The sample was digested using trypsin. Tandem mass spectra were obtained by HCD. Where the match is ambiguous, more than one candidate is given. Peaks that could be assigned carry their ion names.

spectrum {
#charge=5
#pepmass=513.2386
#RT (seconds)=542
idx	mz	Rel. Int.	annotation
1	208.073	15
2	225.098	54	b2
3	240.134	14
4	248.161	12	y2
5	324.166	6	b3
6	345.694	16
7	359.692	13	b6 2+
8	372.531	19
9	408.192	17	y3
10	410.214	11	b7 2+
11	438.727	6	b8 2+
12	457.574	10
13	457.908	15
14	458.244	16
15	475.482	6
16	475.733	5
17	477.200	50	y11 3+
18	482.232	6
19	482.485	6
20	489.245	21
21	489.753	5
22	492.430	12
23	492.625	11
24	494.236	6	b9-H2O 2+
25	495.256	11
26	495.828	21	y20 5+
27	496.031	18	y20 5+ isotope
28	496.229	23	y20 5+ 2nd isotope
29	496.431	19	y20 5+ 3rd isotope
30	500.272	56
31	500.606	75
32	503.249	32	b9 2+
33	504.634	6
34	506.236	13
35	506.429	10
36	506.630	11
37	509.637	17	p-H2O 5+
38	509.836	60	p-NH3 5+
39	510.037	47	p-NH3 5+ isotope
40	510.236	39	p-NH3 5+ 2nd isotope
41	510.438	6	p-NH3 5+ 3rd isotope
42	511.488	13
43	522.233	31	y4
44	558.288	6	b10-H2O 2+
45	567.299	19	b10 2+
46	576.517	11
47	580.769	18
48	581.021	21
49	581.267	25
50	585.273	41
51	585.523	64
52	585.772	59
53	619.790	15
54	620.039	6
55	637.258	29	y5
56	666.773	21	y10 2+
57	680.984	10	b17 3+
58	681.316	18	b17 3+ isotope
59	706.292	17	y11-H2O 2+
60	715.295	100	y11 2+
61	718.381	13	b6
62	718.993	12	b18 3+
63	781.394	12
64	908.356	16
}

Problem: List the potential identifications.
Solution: {"SHVRTHTGEKPYRC[+57.0215]SEDNC[+57.0215]TK": "high, 99%"}